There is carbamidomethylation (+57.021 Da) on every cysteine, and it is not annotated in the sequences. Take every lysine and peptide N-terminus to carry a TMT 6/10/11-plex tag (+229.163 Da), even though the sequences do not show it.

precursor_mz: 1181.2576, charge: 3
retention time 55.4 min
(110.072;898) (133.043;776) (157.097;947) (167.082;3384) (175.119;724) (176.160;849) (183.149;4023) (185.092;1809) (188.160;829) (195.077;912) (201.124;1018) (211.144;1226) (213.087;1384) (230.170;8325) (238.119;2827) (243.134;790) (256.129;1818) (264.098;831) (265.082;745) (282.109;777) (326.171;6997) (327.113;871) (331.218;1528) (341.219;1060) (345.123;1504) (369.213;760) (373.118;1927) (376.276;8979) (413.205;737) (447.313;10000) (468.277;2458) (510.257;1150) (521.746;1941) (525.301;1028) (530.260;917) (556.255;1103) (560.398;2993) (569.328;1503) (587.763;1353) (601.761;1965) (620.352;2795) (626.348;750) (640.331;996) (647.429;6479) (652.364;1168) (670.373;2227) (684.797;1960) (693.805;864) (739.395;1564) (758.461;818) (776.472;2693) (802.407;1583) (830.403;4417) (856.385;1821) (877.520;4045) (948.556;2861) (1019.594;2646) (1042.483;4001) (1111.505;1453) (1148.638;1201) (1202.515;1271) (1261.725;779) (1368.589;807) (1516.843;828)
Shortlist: {"THTTCPDCPSPIDLSNPSALEAATESLAK": "99%"}
Theoretical neutral mass: 3540.7482 Da
Bonds covered: 20 of 28
Protein: Fetuin-B (Fetub, Q9QXC1)
Protein's organism: Mus musculus
Neutral mass: 3540.751 Da
Stretches of unproven order: P6-D7, P9-S10, P11-D13, L14-N16, P17-A19
Peak identities:
376.276	y1
447.313	y2
560.398	y3
647.429	y4
776.472	y5
877.520	y6
948.556	y7
1019.594	y8
1148.638	y9
1261.725	y10
1516.843	y13
331.218	b1
468.277	b2
569.328	b3
670.373	b4
830.403	b5
1042.483	b7
521.746	b7++
1202.515	b8
601.761	b8++
693.805	b10++
856.385	b13++
758.461	y5-H2O
652.364	b4-H2O
1368.589	b10-H2O
684.797	b10-H2O++
802.407	a5
157.097	PS-CO internal
167.082	PS-H2O internal
183.149	PI-CO internal
185.092	PS internal
201.124	LS internal
211.144	PI internal
213.087	PD internal
238.119	PSA-H2O internal
243.134	LE internal
256.129	PSA internal
326.171	PID internal
327.113	CPS-H2O internal
345.123	CPS internal
369.213	PSAL internal
373.118	CPD internal
413.205	SPID internal
510.257	PSPID internal
640.331	PIDLSN internal
110.072	immonium H
133.043	immonium C(cam)
230.170	cleaved tag

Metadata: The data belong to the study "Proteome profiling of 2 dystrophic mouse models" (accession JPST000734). The sample comes from Mus musculus. Muscle cryosections lysed in SDS, filter-aided digestion with trypsin, TMT10plex labelling, IPG-IEF pH 3.7-4.9 peptide fractionation; nanoLC C18 with DMSO/formic acid gradient, Q Exactive data-dependent top-5 HCD. Experimental condition: strain: C57BL/6 background; material: tibialis anterior muscle; health: mixed: healthy and Duchenne muscular dystrophy models; time: 16 weeks of age; multiplexed genotypes: wild type, mdx, mdx52 (3 mice each); fraction: IEF fraction 35. Proteolysis was carried out with trypsin. Fragmentation was carried out by HCD, with Q Exactive as the instrument.